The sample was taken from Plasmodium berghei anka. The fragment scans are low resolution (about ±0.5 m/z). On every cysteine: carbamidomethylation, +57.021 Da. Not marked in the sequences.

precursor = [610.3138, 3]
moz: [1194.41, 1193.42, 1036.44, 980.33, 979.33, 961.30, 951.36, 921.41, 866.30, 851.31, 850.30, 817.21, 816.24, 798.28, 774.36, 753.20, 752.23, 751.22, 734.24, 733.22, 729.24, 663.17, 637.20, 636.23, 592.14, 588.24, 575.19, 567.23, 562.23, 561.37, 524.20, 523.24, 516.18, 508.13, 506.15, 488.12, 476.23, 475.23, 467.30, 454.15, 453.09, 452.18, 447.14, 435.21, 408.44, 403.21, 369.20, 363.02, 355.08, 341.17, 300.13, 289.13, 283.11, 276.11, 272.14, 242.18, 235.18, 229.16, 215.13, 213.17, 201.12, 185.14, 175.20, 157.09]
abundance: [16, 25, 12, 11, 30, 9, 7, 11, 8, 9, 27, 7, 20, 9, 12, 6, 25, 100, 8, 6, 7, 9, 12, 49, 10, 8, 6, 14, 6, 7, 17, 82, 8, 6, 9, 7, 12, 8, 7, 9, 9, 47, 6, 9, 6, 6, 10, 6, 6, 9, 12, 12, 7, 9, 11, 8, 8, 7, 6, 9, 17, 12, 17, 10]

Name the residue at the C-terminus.
That is arginine (R).

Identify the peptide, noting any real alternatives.
#1 IKVLCDSYVDLAYNR 99%

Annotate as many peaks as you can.
157.09 is y1-H2O, 175.20 is y1, 242.18 is b2, 289.13 is y2, 341.17 is b3, 452.18 is y3, 453.09 is y3 isotope, 454.15 is b4, 506.15 is y4-NH3, 523.24 is y4, 524.20 is y4 isotope, 588.24 is b10-H2O^2, 636.23 is y5, 637.20 is y5 isotope, 729.24 is b6, 733.22 is y6-H2O, 734.24 is y6-NH3, 751.22 is y6, 752.23 is y6 isotope, 798.28 is b7-H2O, 816.24 is b7, 817.21 is b7 isotope, 850.30 is y7, 851.31 is y7 isotope, 961.30 is b8-H2O, 979.33 is b8, 980.33 is b8 isotope, 1193.42 is b10, 1194.41 is b10 isotope

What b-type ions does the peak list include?
b2, b3, b4, b6, b7, b8 and b10.

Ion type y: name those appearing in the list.
y1, y2, y3, y4, y5, y6 and y7.

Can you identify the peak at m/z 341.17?
Ion b3 is the peak at m/z 341.17: the first 3 residues (IKV), charge 1+.